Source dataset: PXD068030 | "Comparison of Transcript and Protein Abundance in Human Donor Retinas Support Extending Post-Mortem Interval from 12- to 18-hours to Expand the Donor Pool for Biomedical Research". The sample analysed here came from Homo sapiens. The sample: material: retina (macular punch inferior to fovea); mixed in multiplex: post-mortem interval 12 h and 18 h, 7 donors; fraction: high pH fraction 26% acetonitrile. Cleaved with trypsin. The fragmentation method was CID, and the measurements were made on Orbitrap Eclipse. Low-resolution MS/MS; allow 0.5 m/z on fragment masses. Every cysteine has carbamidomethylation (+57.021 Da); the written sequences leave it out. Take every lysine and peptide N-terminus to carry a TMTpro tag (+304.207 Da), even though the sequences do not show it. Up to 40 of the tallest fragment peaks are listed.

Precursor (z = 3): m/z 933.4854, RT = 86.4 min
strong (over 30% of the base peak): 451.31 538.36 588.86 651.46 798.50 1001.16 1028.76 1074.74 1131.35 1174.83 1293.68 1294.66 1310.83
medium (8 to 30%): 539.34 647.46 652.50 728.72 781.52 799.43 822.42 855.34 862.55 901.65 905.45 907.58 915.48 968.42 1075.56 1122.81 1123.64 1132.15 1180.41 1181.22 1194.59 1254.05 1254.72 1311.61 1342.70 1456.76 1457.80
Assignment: QMEELSTAVYSNDDLFISK
Est. probability: 99%
Mods: only the fixed ones | Chemical formula: C111[13C]14H198N24[15N]4O41S | Calculated mass: 2797.4341 Da | Error: +0.1 ppm | Bonds covered: 8 of 18 | Protein match: Reticulon-4 (RTN4, Q9NQC3) | Neutral mass: 2797.434 Da | Termini: one end was not made by the enzyme | Residues the ladder does not order: Q1-E4, L5-A8, S11-L15
Assigned peaks: {"y_1": 451.31, "y_2": 538.36, "y_2 M+1": 539.34, "b_9^2": 647.46, "y_3": 651.46, "y_3 M+1": 652.50, "b_10^2": 728.72, "y_4-17": 781.52, "y_4": 798.50, "y_4 M+1": 799.43, "b_4": 822.42, "b_15^2": 1001.16, "b_16^2": 1074.74, "b_7 or y_7-18": 1123.64, "b_17^2": 1131.35, "b_18^2": 1174.83, "b_8": 1194.59, "b_9": 1293.68, "b_9 M+1": 1294.66, "y_9": 1342.70, "b_10": 1456.76, "b_10 M+1": 1457.80}